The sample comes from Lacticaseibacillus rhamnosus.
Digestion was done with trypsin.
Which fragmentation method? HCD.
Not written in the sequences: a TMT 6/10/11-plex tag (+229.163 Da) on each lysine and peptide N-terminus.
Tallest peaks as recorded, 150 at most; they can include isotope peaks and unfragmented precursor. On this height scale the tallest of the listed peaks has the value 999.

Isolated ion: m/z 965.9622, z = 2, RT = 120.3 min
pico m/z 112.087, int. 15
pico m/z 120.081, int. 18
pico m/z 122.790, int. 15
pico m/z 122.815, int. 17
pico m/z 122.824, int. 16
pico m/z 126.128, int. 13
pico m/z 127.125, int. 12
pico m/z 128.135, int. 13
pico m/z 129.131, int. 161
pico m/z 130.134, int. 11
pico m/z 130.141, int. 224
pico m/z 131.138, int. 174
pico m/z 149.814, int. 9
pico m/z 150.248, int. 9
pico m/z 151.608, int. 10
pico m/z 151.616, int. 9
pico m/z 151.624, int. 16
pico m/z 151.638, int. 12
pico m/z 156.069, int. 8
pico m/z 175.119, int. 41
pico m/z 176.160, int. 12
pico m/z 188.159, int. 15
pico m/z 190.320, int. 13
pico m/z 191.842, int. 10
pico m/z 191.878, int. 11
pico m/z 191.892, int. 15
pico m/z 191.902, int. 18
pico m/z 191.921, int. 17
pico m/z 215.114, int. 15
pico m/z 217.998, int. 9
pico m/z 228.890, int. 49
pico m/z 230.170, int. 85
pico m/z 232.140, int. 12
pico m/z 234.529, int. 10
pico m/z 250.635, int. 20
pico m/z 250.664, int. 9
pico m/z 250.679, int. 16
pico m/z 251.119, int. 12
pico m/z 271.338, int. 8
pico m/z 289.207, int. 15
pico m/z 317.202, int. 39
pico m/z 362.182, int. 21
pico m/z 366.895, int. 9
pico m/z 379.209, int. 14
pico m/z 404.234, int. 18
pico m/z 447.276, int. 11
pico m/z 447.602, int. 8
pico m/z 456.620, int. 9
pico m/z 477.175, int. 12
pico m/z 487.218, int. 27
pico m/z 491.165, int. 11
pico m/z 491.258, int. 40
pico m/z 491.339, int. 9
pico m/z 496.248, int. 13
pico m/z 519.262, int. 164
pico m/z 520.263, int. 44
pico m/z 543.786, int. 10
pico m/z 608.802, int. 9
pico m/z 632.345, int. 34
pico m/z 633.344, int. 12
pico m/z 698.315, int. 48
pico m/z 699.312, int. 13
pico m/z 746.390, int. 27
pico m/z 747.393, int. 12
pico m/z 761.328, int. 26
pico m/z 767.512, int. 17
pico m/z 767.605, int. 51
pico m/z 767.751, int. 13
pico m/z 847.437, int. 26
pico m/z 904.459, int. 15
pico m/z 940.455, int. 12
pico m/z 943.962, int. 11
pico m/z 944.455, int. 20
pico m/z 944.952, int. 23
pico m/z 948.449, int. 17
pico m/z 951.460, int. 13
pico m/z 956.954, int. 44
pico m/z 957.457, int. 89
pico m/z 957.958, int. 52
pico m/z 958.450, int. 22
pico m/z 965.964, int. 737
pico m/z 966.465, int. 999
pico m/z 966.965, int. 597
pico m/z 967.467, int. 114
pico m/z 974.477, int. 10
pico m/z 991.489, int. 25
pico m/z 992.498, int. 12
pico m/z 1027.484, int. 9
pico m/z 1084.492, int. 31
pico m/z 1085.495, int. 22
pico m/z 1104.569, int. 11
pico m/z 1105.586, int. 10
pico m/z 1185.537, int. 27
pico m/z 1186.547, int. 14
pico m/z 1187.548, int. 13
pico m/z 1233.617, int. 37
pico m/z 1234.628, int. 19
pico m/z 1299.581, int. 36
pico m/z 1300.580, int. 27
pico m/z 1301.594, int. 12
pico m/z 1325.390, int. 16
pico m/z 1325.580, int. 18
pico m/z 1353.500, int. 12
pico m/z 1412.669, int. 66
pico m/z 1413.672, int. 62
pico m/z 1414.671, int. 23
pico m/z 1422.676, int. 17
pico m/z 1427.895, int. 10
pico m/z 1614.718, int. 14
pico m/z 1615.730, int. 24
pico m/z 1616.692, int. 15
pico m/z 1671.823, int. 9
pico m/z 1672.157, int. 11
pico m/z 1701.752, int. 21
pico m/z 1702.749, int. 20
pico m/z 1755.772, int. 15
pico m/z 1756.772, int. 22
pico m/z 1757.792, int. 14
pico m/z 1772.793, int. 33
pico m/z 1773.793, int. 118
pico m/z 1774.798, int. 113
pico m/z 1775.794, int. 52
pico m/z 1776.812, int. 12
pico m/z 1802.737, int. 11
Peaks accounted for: 175.119 [y1], 232.140 [y2], 379.209 [y3], 698.315 [y6], 1084.492 [y10], 1185.537 [y11], 1299.581 [y12], 1412.669 [y13], 1614.718 [y15], 317.202 [b1], 404.234 [b2], 519.262 [b3], 632.345 [b4], 746.390 [b5], 847.437 [b6], 904.459 [b7], 991.489 [b8], 1104.569 [b9], 1233.617 [b10], 215.114 [y2-17], 362.182 [y3-17], 289.207 [a1], 956.954 [precursor-18^2], 957.457 [precursor-17^2], 965.964 [precursor^2], 112.087 [immonium R-17], 120.081 [immonium F], 230.170 [intact tag], 126.128 [reporter ion], 127.125 [reporter ion], 128.135 [reporter ion], 129.131 [reporter ion], 130.134 [reporter ion], 130.141 [reporter ion], 131.138 [reporter ion], 520.263 [b3 iso1], 633.344 [b4 iso1], 699.312 [y6 iso1], 747.393 [b5 iso1], 957.958 [precursor-17^2 iso1], 966.465 [precursor^2 iso1], 966.965 [precursor^2 iso2], 967.467 [precursor^2 iso3], 992.498 [b8 iso1], 1085.495 [y10 iso1], 1186.547 [y11 iso1], 1187.548 [y11 iso2], 1234.628 [b10 iso1], 1300.580 [y12 iso1], 1301.594 [y12 iso2], 1413.672 [y13 iso1], 1414.671 [y13 iso2], 1615.730 [y15 iso1]
Peptide call: SSDINTGSLEMGMFGR [99%]
PTMs: only the fixed ones | Chemical formula: C77[13C]4H132N21[15N]O28S2 | Monoisotopic mass: 1929.9127 Da | Intensity explained: 77% | Protein match: Uncharacterized protein (BWR10_06665, A0A171J948) | Protein positions: 68-83 | Organism: Lacticaseibacillus rhamnosus | Precursor neutral mass: 1929.910 Da | Order taken from the database: M11-M13